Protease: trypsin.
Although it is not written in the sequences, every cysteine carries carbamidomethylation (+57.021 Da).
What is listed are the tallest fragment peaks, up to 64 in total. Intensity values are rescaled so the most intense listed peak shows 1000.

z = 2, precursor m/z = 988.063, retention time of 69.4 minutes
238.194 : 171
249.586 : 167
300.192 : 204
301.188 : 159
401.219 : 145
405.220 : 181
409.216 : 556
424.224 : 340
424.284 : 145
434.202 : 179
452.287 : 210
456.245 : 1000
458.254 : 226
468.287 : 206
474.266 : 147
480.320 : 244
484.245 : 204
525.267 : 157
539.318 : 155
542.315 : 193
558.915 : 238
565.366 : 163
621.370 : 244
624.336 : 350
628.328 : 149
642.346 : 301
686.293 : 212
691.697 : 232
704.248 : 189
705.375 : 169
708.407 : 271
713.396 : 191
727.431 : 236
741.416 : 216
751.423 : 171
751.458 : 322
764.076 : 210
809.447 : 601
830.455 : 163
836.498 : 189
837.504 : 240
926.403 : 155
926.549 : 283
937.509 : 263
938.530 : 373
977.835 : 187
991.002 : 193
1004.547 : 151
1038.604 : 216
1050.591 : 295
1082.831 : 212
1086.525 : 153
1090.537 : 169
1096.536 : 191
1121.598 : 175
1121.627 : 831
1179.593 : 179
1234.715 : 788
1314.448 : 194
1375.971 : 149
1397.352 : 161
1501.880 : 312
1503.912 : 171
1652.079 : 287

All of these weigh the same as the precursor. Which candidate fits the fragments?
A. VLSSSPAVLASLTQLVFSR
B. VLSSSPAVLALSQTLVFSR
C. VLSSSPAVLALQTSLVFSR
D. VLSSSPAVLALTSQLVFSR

It is C, VLSSSPAVLALQTSLVFSR. Matching the b and y ions to the spectrum gives 10 for A, 12 for B, 14 for C and 12 for D.

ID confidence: almost certain
Peak identities: b3 at 300.192, y3 at 409.216, PAVLA internal at 452.287, b5-H2O at 456.245, PAVLAL internal at 565.366, y5 at 621.370, b7-H2O at 624.336, b7 at 642.346, y6 at 708.407, b8 at 741.416, y7 at 809.447, b9-H2O at 836.498, y8 at 937.509, y18++ at 938.530, b11 at 1038.604, y9 at 1050.591, y10 at 1121.627, y11 at 1234.715, y14 at 1501.880